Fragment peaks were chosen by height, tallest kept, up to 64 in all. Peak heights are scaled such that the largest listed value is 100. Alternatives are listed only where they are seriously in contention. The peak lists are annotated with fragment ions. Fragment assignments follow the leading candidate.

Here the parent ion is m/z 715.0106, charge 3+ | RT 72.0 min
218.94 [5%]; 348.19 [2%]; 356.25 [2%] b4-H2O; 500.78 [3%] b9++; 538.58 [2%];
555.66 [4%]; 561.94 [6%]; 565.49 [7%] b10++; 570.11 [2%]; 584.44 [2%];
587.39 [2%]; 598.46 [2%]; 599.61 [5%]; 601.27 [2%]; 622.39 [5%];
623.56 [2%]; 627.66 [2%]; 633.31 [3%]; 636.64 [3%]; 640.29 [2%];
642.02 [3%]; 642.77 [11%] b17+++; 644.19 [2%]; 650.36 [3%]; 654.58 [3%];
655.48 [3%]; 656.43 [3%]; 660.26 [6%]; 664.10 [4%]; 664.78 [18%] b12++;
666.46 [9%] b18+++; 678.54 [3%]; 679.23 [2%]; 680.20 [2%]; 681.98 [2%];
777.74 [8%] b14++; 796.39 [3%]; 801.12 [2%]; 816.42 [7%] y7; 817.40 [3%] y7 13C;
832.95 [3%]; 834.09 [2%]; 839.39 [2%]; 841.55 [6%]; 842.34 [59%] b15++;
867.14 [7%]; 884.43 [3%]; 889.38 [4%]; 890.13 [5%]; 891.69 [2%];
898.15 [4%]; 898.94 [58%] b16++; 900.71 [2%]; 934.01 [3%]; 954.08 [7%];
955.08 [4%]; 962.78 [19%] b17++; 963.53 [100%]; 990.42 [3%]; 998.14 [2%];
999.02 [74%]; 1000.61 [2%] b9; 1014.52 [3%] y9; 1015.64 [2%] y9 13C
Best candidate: ASKSHLFTQEPTPEEIEAE (0.90)
Explained intensity: 39%
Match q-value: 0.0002
Precursor neutral mass: 2142.010 Da

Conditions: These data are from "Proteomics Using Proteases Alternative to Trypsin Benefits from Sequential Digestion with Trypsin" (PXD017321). The biological source of the sample is Schizosaccharomyces pombe OY26. Experimental condition: strain: oy26; material: whole cell lysate; extract: in-gel digest with GluC. The protein sample was treated with Glu-C for digestion. Peptides were fragmented with CID and the spectra were recorded on LTQ Orbitrap Elite. Fragment m/z values are accurate only to about 0.5.